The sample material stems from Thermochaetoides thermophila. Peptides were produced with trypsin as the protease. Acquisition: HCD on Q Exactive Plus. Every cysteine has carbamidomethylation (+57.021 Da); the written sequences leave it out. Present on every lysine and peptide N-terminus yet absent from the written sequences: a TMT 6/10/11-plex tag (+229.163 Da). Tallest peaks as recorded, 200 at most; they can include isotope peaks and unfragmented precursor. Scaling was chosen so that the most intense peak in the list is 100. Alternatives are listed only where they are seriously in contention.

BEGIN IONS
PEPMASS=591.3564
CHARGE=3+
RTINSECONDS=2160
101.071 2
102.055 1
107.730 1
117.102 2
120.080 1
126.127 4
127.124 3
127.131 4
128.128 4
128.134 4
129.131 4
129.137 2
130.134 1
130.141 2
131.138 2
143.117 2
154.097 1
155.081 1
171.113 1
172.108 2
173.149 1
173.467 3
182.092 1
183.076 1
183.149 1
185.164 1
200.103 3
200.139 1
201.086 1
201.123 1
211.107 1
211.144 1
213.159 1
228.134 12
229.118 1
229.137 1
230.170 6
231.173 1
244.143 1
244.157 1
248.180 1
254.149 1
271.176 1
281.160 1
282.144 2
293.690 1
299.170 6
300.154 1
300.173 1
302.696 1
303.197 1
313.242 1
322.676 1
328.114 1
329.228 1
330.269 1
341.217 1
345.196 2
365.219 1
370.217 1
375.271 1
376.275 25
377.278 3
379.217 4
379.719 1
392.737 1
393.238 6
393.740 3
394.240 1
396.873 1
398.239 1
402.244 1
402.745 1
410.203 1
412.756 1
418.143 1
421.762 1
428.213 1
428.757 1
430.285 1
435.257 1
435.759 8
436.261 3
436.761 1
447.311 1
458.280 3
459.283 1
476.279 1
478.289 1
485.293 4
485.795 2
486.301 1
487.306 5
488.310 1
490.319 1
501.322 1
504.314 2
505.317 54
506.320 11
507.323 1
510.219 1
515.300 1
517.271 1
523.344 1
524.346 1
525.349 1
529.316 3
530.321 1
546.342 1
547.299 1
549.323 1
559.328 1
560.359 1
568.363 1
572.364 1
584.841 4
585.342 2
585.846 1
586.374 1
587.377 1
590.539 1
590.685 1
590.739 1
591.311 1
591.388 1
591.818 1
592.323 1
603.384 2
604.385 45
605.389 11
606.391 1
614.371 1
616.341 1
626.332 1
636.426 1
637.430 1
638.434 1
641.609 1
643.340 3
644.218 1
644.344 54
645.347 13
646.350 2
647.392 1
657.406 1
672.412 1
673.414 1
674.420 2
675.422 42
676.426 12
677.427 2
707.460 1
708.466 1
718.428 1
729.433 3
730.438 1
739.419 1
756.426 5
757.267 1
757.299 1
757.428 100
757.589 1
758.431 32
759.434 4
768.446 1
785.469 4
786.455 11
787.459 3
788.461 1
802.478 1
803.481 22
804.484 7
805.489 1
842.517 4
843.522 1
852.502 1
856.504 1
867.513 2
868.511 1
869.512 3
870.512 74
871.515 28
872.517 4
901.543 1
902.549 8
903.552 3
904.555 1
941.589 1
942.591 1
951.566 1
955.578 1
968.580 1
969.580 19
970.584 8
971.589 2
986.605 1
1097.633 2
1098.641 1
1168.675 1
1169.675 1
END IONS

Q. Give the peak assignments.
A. Q immonium (101.071), E immonium (102.055), tag reporter (126.127), tag reporter (127.124), tag reporter (127.131), tag reporter (128.128), tag reporter (128.134), tag reporter (129.131), tag reporter (129.137), tag reporter (130.134), tag reporter (130.141), tag reporter (131.138), int AV-CO (143.117), int AV (171.113), int QA-CO (172.108), int IV-CO (185.164), int QA (200.103), int VQ-CO (200.139), int DL-CO (201.123), int IV (213.159), int VQ (228.134), int DL (229.118), int VQ M+1 (229.137), cleaved tag (230.170), cleaved tag M+1 (231.173), y2-H2O 2+ (244.157), y3-H2O 2+ (293.690), int VQA (299.170), int IAD (300.154), int VQA M+1 (300.173), y3 2+ (302.696), y3 2+ M+1 (303.197), int IVQ (341.217), b1 (345.196), y1 (376.275), y1 M+1 (377.278), y5-H2O 2+ (393.238), y5-H2O 2+ M+1 (393.740), y5-H2O 2+ M+2 (394.240), int VQAV (398.239), y5 2+ (402.244), y5 2+ M+1 (402.745), int QAVE (428.213), a2 (430.285), b2 (458.280), b2 M+1 (459.283), y2-H2O (487.306), y2-H2O M+1 (488.310), a3 (501.322), y2 (505.317), y2 M+1 (506.320), y2 M+2 (507.323), b3 (529.316), b3 M+1 (530.321), y3-H2O (586.374), y3-H2O M+1 (587.377), y3 (604.385), y3 M+1 (605.389), y3 M+2 (606.391), b4-H2O (626.332), b4 (644.344), b4 M+1 (645.347), b4 M+2 (646.350), y4-H2O (657.406), y4 (675.422), y4 M+1 (676.426), y4 M+2 (677.427), a5 (729.433), a5 M+1 (730.438), b5-H2O (739.419), b5 (757.428), b5 M+1 (758.431), b5 M+2 (759.434), y5-H2O (785.469), y5-NH3 (786.455), y5-NH3 M+1 (787.459), y5-NH3 M+2 (788.461), y5 (803.481), y5 M+1 (804.484), y5 M+2 (805.489), a6 (842.517), a6 M+1 (843.522), b6-H2O (852.502), b6 (870.512), b6 M+1 (871.515), b6 M+2 (872.517), y6 (902.549), y6 M+1 (903.552), y6 M+2 (904.555), a7 (941.589), a7 M+1 (942.591), b7-H2O (951.566), b7 (969.580), b7 M+1 (970.584), b7 M+2 (971.589), b8 (1097.633), b8 M+1 (1098.641), b9 (1168.675), b9 M+1 (1169.675)

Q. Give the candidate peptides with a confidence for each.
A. {"DIADLIVQAVEK": "99%"}

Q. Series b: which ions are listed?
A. b1, b2, b3, b4, b5, b6, b7, b8 and b9.